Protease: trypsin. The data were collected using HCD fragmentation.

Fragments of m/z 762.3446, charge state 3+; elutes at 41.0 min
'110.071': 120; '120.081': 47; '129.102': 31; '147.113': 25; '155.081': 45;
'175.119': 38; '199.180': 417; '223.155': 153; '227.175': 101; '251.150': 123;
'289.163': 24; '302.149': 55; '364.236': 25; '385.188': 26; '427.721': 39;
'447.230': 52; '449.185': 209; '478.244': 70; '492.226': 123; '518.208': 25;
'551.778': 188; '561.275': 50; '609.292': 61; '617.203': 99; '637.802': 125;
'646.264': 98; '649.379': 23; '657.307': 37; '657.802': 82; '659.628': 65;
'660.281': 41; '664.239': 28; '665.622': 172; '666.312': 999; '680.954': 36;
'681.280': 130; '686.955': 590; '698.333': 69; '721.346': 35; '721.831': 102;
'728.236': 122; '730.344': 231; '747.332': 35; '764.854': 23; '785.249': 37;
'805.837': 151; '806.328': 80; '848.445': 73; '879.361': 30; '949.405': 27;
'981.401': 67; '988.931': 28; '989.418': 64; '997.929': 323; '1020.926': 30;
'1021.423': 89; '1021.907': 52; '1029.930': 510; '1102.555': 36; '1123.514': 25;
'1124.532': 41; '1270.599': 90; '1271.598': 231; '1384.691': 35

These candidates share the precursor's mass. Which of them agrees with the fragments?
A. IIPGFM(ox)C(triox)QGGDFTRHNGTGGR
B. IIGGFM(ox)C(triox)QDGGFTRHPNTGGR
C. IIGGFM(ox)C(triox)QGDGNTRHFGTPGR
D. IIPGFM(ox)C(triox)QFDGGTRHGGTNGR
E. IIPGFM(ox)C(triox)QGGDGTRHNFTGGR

A - IIPGFM(ox)C(triox)QGGDFTRHNGTGGR.

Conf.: 0.90
Marked peaks:
* 175.12 = y1+
* 289.16 = y3+
* 447.23 = y5+
* 561.28 = y6+
* 698.33 = y7+
* 427.72 = y8++
* 478.24 = y9++
* 1102.56 = y10+
* 551.78 = y10++
* 609.29 = y11++
* 637.80 = y12++
* 666.31 = y13++
* 730.34 = y14++
* 805.84 = y15++
* 879.36 = y16++
* 981.40 = y18++
* 1029.93 = y19++
* 686.96 = y19+++
* 227.18 = b2+
* 657.31 = y13-H2O++
* 657.80 = y13-NH3++
* 721.83 = y14-NH3++
* 949.41 = y18-CH4SO++
* 997.93 = y19-CH4SO++
* 1020.93 = y19-H2O++
* 1021.42 = y19-NH3++
* 199.18 = a2+
* 155.08 = int(PG)
* 302.15 = int(PGF)
* 449.19 = int(PGFM(ox))
* 728.24 = int(PGFM(ox)C(triox)Q)
* 110.07 = imm(H)
* 120.08 = imm(F)